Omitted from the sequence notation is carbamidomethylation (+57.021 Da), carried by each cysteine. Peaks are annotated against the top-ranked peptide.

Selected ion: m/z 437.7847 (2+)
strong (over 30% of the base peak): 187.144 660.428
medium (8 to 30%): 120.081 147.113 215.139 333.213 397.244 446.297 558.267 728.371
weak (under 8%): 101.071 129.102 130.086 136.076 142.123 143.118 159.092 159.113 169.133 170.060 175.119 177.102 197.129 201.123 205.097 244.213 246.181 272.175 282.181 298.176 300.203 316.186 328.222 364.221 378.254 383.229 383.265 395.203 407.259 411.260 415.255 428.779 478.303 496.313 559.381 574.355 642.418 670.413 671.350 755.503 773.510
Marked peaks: 147.113 [y1] | 246.181 [y2] | 333.213 [y3] | 446.297 [y4] | 559.381 [y5] | 660.428 [y6] | 773.510 [y7] | 215.139 [b2] | 316.186 [b3] | 129.102 [y1-18] | 130.086 [y1-17] | 642.418 [y6-18] | 755.503 [y7-18] | 378.254 [y7-18^2] | 197.129 [b2-18] | 298.176 [b3-18] | 411.260 [b4-18] | 187.144 [a2] | 428.779 [p-18^2] | 201.123 [int IS] | 328.222 [int LTI] | 415.255 [int TIIS]
Peptide call: TLTIISVK (confident, 99%)
Mods: none
Elemental formula: C40H75N9O12
Monoisotopic mass: 873.5535 Da
Intensity explained: 70%
Organism: Entamoeba histolytica
Precursor neutral mass: 873.555 Da
Another precursor seems to contribute: FGLYGYR/2 at m/z 438.22, with 175.119 [y1] | 205.097 [b2] | 395.203 [y3] | 558.267 [y4] | 671.350 [y5] | 728.371 [y6]

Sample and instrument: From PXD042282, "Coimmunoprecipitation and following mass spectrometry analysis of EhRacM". The biological source of the sample is Entamoeba histolytica HM-1:IMSS. Experimental condition: strain: HM-1:IMSS; material: trophozoites; genotype: HA-EhRacM overexpression; treatment: DSP crosslinking; medium: BIS medium; extract: anti-HA co-immunoprecipitation eluate. Cleavage enzyme: trypsin. For these measurements the instrument was Orbitrap Fusion Lumos.